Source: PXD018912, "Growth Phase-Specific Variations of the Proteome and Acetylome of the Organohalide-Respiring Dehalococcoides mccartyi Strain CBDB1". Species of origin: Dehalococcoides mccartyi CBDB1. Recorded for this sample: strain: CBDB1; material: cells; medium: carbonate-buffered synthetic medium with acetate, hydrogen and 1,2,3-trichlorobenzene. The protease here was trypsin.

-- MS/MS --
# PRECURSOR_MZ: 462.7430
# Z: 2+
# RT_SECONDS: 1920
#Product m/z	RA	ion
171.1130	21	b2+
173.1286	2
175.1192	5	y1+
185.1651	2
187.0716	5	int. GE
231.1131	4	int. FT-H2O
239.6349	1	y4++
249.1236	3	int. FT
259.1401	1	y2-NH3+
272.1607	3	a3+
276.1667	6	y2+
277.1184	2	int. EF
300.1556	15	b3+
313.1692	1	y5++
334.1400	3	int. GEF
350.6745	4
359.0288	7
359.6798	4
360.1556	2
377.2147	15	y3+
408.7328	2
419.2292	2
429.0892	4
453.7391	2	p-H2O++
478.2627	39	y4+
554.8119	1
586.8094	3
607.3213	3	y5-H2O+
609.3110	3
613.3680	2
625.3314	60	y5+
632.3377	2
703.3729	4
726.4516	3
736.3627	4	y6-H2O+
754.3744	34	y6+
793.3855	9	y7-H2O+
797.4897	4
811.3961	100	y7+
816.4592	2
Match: LGEFTTTR, 0.99
Matched intensity: 87% | Bonds covered: 7 of 7 | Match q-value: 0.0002 | Protein match: Small ribosomal subunit protein uS19 (rpsS, Q3ZZM0) | Residues: 71-78 | Species: Dehalococcoides mccartyi